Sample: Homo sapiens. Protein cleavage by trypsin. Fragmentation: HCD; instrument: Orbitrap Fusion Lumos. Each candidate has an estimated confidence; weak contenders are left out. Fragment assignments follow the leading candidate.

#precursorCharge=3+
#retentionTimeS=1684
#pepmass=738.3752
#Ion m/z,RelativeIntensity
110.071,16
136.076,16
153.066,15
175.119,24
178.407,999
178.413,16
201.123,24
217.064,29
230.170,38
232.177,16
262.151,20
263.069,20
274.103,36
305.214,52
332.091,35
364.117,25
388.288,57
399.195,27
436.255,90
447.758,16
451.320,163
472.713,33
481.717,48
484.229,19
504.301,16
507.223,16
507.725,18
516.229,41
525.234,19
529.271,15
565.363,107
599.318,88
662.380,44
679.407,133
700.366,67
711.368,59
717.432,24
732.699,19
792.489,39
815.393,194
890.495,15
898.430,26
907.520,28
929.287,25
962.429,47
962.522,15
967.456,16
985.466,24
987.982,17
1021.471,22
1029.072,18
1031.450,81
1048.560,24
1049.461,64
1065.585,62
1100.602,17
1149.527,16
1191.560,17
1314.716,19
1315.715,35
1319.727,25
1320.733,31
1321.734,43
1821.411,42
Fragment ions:
  136.076 Imm-Y
  274.103 int. SAD
  305.214 intact tag
  364.117 int. TDM(ox)
  436.255 b1
  451.320 y1
  565.363 y2
  599.318 b2
  662.380 y3-NH3
  679.407 y3
  700.366 b3
  732.699 prec-NH3+++
  792.489 y4
  815.393 b4
  890.495 y5-NH3
  898.430 b5-CH4SO
  907.520 y5
  962.429 b5
  985.466 b6-CH4SO
  1021.471 a6
  1031.450 b6-H2O
  1048.560 y7-NH3
  1049.461 b6
  1065.585 y7
Interpretation: (tmtpro)-MYTDM(ox)SVSADLNNK(tmtpro) 99%
Molecular formula: C81[13C]14H155N19[15N]4O32S2 | Calculated monoisotopic mass: 2212.1001 Da | Mass error: +1.7 ppm | Explained intensity: 42% | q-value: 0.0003 | Protein's organism: Homo sapiens | Measured neutral mass: 2212.104 Da